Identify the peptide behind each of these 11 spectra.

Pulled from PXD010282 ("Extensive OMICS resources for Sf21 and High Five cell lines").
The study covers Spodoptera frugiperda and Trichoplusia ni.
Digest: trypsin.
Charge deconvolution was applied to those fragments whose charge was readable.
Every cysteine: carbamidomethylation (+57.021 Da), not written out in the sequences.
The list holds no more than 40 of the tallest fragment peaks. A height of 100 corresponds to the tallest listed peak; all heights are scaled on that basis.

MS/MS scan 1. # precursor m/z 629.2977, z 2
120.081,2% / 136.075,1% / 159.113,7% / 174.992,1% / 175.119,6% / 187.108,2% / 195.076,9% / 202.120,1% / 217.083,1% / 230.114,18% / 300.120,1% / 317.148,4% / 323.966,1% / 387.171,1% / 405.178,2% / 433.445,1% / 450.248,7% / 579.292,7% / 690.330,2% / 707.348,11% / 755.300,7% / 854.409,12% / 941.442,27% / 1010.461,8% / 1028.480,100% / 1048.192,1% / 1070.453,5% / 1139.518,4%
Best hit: TQSSFQEFQR
Assignment confidence: confident
Molecular formula: C54H80N16O19; Monoisotopic mass: 1256.5786 Da; Error: +1.8 ppm; Backbone bonds with an ion: 7 of 9; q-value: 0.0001; Stretches of unproven order: T1-Q2, F8-Q9
Matched peaks:
y8: 1028.480
y7: 941.442
b2: 230.114
y6: 854.409
y5: 707.348
y8-H2O: 1010.461
y3: 450.248
y4: 579.292
y1: 175.119
b3: 317.148
y9-NH3: 1139.518
y5-NH3: 690.330
immonium F: 120.081
internal FQE: 405.178
a2: 202.120
b3-NH3: 300.120

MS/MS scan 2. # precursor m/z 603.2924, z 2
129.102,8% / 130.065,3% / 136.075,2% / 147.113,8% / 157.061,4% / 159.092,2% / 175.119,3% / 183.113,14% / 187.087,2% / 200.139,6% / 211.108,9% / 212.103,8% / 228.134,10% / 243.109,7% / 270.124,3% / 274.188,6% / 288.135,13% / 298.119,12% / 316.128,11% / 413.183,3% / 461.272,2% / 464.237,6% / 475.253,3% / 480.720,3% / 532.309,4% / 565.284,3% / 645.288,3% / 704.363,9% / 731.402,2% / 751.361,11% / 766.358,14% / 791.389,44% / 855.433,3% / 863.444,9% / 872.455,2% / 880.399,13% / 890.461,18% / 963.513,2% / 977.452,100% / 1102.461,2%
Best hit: EWVSGDASNLK
Assignment confidence: confident
Molecular formula: C52H80N14O19; Monoisotopic mass: 1204.5724 Da; Error: -1.8 ppm; Backbone bonds with an ion: 6 of 10; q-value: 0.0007; Stretches of unproven order: E1-W2, G5-D6, S8-L10
Matched peaks:
y8: 791.389
y9: 890.461
a2: 288.135
b2-H2O: 298.119
b2: 316.128
y7: 704.363
y1-H2O: 129.102
y1: 147.113
y5: 532.309
y4: 461.272
immonium W: 159.092
y9-H2O: 872.455

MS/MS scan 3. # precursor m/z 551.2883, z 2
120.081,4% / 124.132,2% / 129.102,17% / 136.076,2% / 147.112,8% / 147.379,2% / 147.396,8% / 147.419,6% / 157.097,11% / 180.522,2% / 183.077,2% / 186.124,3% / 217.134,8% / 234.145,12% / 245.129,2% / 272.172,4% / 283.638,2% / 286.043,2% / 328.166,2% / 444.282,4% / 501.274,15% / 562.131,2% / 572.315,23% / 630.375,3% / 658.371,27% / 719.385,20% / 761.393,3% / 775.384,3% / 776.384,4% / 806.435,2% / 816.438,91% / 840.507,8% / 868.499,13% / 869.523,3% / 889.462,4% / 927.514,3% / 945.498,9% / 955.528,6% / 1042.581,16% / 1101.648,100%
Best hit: GVEPFATQPR
Assignment confidence: confident
Molecular formula: C49H76N14O15; Monoisotopic mass: 1100.5615 Da; Error: +0.5 ppm; Backbone bonds with an ion: 6 of 9; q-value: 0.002; Stretches of unproven order: G1-V2, T7-Q8, P9-R10
Matched peaks:
y7: 816.438
y5: 572.315
y6: 719.385
a2: 129.102
y4: 501.274
b2: 157.097
internal PF-CO: 217.134
immonium F: 120.081
y2: 272.172
internal PF: 245.129

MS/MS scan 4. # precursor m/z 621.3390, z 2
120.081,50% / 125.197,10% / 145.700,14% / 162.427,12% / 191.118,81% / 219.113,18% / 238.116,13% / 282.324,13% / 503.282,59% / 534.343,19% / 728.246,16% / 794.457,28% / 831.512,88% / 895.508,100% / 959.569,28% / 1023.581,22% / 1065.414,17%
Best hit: AFQTLM[Oxidation]FLVR
Assignment confidence: fairly confident
Molecular formula: C58H92N14O14S; Monoisotopic mass: 1240.6638 Da; Error: -0.3 ppm; Backbone bonds with an ion: 4 of 9; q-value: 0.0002; Stretches of unproven order: A1-F2, L5-M6, F7-R10
Matched peaks:
y7: 895.508
y7-CH4SO: 831.512
a2: 191.118
y8-H2O²⁺: 503.282
immonium F: 120.081
y8-CH4SO: 959.569
y6: 794.457
y8: 1023.581
y4: 534.343
b2: 219.113

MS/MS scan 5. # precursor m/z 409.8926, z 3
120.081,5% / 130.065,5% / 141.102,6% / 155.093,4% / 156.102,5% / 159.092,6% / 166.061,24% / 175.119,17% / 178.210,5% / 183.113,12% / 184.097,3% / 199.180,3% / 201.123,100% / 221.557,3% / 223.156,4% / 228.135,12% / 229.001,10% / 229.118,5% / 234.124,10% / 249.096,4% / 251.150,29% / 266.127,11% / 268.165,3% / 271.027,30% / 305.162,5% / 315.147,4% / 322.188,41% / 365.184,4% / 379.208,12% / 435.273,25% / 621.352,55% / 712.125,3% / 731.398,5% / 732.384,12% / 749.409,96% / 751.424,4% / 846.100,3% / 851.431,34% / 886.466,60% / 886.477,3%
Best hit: DLIHQWIFR
Assignment confidence: confident
Molecular formula: C59H86N16O13; Monoisotopic mass: 1226.6560 Da; Error: -0.0 ppm; Backbone bonds with an ion: 7 of 8; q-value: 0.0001; Stretches of unproven order: D1-L2
Matched peaks:
a2: 201.123
y5: 749.409
y6: 886.466
y4: 621.352
y2: 322.188
internal IH: 251.150
y3: 435.273
y1: 175.119
internal IHQ: 379.208
y5-NH3: 732.384
internal HQ: 266.127
immonium W: 159.092
y2-NH3: 305.162
immonium F: 120.081
b2: 229.118
internal IH-CO: 223.156
internal QW: 315.147

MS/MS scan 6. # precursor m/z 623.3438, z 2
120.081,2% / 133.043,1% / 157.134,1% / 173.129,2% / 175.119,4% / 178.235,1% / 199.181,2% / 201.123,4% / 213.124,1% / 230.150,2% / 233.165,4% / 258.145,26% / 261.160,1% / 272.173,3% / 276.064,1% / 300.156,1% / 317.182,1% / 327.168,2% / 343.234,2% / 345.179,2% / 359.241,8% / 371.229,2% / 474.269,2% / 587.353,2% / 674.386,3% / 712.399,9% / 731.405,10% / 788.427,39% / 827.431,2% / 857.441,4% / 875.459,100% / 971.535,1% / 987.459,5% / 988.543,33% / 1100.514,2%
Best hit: SGIISGGSLDLAR
Assignment confidence: confident
Molecular formula: C52H92N16O19; Monoisotopic mass: 1244.6725 Da; Error: +0.5 ppm; Backbone bonds with an ion: 9 of 12; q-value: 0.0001; Stretches of unproven order: S1-I3, L11-A12
Matched peaks:
y9: 875.459
y8: 788.427
y10: 988.543
b3: 258.145
y7: 731.405
y3: 359.241
y1: 175.119
y9-H2O: 857.441
internal IS: 201.123
y6: 674.386
y4: 474.269
b4: 371.229
y5: 587.353
a3: 230.150
internal IS-CO: 173.129
a4: 343.234
internal DLA: 300.156

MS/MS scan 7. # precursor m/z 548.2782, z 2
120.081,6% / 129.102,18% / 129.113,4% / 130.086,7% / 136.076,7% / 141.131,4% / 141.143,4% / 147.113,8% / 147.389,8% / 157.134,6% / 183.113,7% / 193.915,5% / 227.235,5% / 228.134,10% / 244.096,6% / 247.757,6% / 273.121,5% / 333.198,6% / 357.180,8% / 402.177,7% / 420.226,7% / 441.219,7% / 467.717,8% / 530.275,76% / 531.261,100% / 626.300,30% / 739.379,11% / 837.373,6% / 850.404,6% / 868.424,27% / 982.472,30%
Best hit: INEIANYMK
Assignment confidence: confident
Molecular formula: C48H78N12O15S; Monoisotopic mass: 1094.5430 Da; Error: -1.1 ppm; Backbone bonds with an ion: 6 of 8; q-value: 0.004; Stretches of unproven order: A5-N6, Y7-M8
Matched peaks:
y5: 626.300
y8: 982.472
y7: 868.424
y1-H2O: 129.102
y6: 739.379
b2: 228.134
y1: 147.113
b3: 357.180
y1-NH3: 130.086
y3: 441.219
immonium Y: 136.076
y7-H2O: 850.404

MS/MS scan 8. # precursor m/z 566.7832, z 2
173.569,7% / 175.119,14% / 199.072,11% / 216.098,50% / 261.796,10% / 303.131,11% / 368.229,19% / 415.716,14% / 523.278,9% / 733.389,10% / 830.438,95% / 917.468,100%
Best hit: SQSPSTADLAR
Assignment confidence: fairly confident
Molecular formula: C45H77N15O19; Monoisotopic mass: 1131.5520 Da; Error: -0.1 ppm; Backbone bonds with an ion: 4 of 10; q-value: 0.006; Stretches of unproven order: S1-Q2, S5-A10
Matched peaks:
y9: 917.468
y8: 830.438
b2: 216.098
y1: 175.119
b2-NH3: 199.072
b3: 303.131
y7: 733.389

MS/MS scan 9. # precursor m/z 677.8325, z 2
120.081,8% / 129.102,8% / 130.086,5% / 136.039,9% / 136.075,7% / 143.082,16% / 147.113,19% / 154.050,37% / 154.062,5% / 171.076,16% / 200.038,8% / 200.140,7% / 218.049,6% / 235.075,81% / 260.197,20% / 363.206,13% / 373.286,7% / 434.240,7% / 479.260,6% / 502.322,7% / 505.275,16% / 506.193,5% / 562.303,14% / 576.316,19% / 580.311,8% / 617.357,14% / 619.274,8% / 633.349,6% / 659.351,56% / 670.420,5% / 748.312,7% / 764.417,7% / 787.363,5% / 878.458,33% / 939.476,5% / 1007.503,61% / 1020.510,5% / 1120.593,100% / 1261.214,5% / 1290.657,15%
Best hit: SM[Oxidation]LENFDEIIK
Assignment confidence: confident
Molecular formula: C59H95N13O21S; Monoisotopic mass: 1353.6486 Da; Error: +1.3 ppm; Backbone bonds with an ion: 9 of 10; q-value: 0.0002; Stretches of unproven order: S1-M2
Matched peaks:
y9: 1120.593
b2: 235.075
y8: 1007.503
y7: 878.458
y2: 260.197
y1: 147.113
b2-CH4SO: 171.076
y5: 617.357
y1-H2O: 129.102
immonium F: 120.081
y3: 373.286
y6: 764.417
y4: 502.322
y1-NH3: 130.086
internal ENFD: 506.193

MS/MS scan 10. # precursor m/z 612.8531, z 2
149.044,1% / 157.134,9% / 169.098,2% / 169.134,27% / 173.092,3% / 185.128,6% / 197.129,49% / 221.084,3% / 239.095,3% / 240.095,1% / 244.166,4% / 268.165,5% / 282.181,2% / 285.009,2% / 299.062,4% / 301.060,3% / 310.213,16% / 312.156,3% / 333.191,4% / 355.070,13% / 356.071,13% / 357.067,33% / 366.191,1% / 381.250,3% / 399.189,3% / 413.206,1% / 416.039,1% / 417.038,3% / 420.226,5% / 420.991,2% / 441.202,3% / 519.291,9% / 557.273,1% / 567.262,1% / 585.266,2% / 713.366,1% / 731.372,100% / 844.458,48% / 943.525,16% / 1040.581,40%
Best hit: IAPVIPDVSWK
Assignment confidence: confident
Molecular formula: C59H93N13O15; Monoisotopic mass: 1223.6914 Da; Error: +0.2 ppm; Backbone bonds with an ion: 7 of 10; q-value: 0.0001; Stretches of unproven order: I1-A2, P6-D7, W10-K11
Matched peaks:
y6: 731.372
internal PV: 197.129
y7: 844.458
y9: 1040.581
internal PV-CO: 169.134
internal PVI: 310.213
y8: 943.525
a2: 157.134
y4: 519.291
b2: 185.128
internal APV: 268.165
y3: 420.226
y2: 333.191
b4: 381.250
internal PDV: 312.156
internal PDVS: 399.189
b3: 282.181
internal PDVSW: 585.266
internal AP: 169.098
y6²⁺: 366.191
y6-H2O: 713.366

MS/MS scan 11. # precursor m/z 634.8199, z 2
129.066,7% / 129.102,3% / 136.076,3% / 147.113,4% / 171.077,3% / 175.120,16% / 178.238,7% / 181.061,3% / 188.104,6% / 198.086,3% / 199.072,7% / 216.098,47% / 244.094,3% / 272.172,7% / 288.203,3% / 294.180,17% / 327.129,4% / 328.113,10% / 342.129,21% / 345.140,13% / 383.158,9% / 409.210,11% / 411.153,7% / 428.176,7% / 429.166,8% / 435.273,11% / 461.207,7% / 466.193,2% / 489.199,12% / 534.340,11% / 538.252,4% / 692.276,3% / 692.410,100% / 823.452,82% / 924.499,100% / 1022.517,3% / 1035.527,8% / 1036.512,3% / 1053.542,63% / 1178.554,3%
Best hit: TNETMGTVFIR
Assignment confidence: confident
Molecular formula: C54H89N15O18S; Monoisotopic mass: 1267.6231 Da; Error: +1.7 ppm; Backbone bonds with an ion: 8 of 10; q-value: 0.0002; Stretches of unproven order: T1-N2, G6-T7
Matched peaks:
y6: 692.410
y8: 924.499
y7: 823.452
y9: 1053.542
b2: 216.098
y1: 175.120
b3: 345.140
y3: 435.273
y4: 534.340
b3-NH3: 328.113
b4-NH3: 429.166
y9-H2O: 1035.527
b2-NH3: 199.072
b4-H2O: 428.176
a2: 188.104
b3-H2O: 327.129
y2: 288.203
internal NE: 244.094
y9-NH3: 1036.512
b2-H2O: 198.086